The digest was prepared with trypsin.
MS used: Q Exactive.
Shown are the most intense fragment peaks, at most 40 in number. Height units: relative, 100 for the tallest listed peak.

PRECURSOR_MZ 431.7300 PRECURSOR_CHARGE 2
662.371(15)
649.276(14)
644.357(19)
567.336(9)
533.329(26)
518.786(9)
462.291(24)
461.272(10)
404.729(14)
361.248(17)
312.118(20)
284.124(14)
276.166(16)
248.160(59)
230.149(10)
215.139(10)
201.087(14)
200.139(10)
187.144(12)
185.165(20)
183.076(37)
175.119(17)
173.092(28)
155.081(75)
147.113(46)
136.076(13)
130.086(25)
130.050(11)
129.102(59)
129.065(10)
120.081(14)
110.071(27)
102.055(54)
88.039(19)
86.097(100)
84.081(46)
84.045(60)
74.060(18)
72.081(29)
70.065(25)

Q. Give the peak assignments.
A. y1 +K (147.113) | y2 +T (248.160) | y3 +L (361.248) | y4 +T (462.291) | y5 +A (533.329) | y6 +E (662.371) | b2 +EA (201.087) | y1-H2O (129.102) | y1-NH3 (130.086) | y2-H2O (230.149) | y6-H2O (644.357) | b2-H2O (183.076) | b3-H2O (312.118) | a1 (102.055) | a2 (173.092) | internal TL-CO (187.144) | internal TL (215.139) | immonium T (74.060) | immonium E-H2O (84.045) | immonium K-NH3 (84.081) | immonium L/I (86.097)

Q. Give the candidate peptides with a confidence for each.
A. EAEATLTK, probability 0.99

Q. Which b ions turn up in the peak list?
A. b2.

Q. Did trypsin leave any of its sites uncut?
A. None.